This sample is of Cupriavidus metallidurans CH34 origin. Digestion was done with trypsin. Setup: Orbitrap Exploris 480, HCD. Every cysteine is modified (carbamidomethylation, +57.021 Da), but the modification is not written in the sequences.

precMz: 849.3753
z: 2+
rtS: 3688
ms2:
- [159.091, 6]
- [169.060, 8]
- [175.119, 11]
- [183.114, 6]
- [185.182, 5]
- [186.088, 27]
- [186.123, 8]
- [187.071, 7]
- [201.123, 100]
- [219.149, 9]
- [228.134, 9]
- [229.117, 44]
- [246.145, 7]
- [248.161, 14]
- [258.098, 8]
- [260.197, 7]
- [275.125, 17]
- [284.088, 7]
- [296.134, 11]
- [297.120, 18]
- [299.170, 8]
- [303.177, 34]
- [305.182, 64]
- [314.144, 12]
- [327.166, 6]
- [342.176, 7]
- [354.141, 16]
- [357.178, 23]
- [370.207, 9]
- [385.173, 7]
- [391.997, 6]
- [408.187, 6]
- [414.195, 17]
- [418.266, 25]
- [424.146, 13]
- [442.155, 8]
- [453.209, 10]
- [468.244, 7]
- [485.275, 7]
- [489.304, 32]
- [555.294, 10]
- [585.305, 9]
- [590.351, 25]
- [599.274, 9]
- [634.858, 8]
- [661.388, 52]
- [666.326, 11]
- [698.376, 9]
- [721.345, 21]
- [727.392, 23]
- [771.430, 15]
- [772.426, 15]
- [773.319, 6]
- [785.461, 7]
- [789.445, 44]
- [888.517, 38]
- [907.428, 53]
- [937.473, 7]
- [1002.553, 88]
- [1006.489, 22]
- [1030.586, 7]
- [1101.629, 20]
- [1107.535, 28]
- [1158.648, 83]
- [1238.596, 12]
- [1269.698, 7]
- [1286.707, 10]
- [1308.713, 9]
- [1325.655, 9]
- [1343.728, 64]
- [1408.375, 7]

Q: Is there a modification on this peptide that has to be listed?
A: No, nothing to report.

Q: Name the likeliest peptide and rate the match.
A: EGDGTMTVWTTTDQR (99%)

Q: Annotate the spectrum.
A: {"159.091": "Imm-W", "169.060": "b2-H2O", "175.119": "y1", "187.071": "b2", "284.088": "b3-H2O", "303.177": "y2", "442.155": "b5-H2O", "721.345": "y6", "773.319": "b8-H2O", "907.428": "y7", "1006.489": "y8", "1107.535": "y9", "1238.596": "y10"}

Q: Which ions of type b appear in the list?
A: b2.

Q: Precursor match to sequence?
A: Computed m/z 849.3754, giving -0.1 ppm error.

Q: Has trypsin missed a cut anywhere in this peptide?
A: The peptide contains none.

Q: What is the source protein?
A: Membrane fusion protein heavy metal cation tricomponent efflux ZniB(CzcB-like)(RND-HME-MFP) (zniB, Q1LCE7), residues 344 to 358.